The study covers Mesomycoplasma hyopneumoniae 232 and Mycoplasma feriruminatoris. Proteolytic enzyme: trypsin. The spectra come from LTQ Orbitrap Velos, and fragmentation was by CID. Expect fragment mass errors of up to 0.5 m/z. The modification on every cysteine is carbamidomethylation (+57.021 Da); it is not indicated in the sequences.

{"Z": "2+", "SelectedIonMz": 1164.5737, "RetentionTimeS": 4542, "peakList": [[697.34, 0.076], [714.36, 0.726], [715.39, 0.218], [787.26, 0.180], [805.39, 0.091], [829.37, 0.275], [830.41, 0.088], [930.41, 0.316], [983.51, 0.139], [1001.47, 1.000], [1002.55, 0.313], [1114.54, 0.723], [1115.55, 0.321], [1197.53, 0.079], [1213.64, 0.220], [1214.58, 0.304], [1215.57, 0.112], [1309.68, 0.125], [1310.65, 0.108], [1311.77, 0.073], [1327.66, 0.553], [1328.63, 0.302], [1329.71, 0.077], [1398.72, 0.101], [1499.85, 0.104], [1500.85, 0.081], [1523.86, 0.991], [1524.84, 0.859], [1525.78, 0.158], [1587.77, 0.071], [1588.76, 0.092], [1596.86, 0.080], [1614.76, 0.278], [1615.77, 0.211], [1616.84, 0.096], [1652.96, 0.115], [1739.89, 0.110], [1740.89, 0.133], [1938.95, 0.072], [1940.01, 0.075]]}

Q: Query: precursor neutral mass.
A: By the relation M = (m/z − 1.00728) × 2, M is 2327.133 Da.

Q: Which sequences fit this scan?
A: SMLQESEPVNVIATDPNLNEK
P(correct): 0.99

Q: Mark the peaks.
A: 697.34 is y6-NH3, 714.36 is y6, 715.39 is y6+i, 787.26 is b7-H2O, 805.39 is b7, 829.37 is y7, 830.41 is y7+i, 930.41 is y8, 983.51 is y9-H2O or b9-H2O, 1001.47 is y9 or b9, 1114.54 is y10, 1197.53 is b11-NH3, 1213.64 is y11, 1214.58 is b11, 1215.57 is b11+i, 1309.68 is b12-H2O or y12-H2O, 1327.66 is y12, 1328.63 is y12+i, 1398.72 is b13, 1499.85 is b14, 1500.85 is b14+i, 1523.86 is y14, 1524.84 is y14+i, 1596.86 is b15-H2O, 1614.76 is b15, 1615.77 is b15+i, 1652.96 is y15, 1739.89 is y16, 1740.89 is y16+i, 1938.95 is b18, 1940.01 is b18+i

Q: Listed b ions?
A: b7, b11, b13, b14, b15 and b18.

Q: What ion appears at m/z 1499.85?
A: m/z 1499.85 is labelled b14, which refers to the first 14 residues (SMLQESEPVNVIAT), charge 1+.